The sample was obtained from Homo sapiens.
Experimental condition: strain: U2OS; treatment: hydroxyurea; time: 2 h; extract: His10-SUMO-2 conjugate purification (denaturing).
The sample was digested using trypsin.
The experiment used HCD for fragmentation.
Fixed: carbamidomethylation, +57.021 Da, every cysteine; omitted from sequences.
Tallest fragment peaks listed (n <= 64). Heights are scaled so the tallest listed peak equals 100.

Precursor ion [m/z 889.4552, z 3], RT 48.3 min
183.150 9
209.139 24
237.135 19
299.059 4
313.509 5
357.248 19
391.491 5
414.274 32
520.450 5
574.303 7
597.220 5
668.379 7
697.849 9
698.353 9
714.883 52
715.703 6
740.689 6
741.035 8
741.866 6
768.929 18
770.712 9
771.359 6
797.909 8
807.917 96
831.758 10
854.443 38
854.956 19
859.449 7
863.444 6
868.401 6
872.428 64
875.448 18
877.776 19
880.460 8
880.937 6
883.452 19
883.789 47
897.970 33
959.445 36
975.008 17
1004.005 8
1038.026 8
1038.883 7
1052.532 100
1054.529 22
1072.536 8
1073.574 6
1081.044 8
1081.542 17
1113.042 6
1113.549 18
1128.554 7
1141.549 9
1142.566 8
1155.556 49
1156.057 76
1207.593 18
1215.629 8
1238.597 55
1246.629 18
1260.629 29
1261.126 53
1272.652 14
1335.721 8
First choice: HVGGRVMVTDADRSILSPGGSCGPIK
How sure: 0.90
PTMs: only the fixed ones | Monoisotopic mass: 2665.3428 Da | Backbone bonds with an ion: 12 of 25 | From protein: General transcription factor II-I (GTF2I, P78347) | Protein's organism: Homo sapiens | Neutral mass: 2665.344 Da | Order taken from the database: H1-V2, G3-D10, A11-D12, S14-I15, P18-G19, G20-S21, P24-I25
Peak identities:
ion	m/z
a2	209.139
b2	237.135
y3	357.248
y4	414.274
y5	574.303
b13^2	697.849
b13^2 M+1	698.353
y14^2	714.883
b15^2	797.909
y16^2	807.917
b16^2	854.443
y9	872.428
precursor-18^3	883.452
precursor-17^3	883.789
b17^2	897.970
y10	959.445
b19^2	975.008
b21-18^2	1038.026
b10	1052.532
y11-18	1054.529
y11	1072.536
b23^2	1155.556
b23^2 M+1	1156.057
y24^2	1215.629
b12	1238.597
b25^2	1260.629
b25^2 M+1	1261.126
y13	1272.652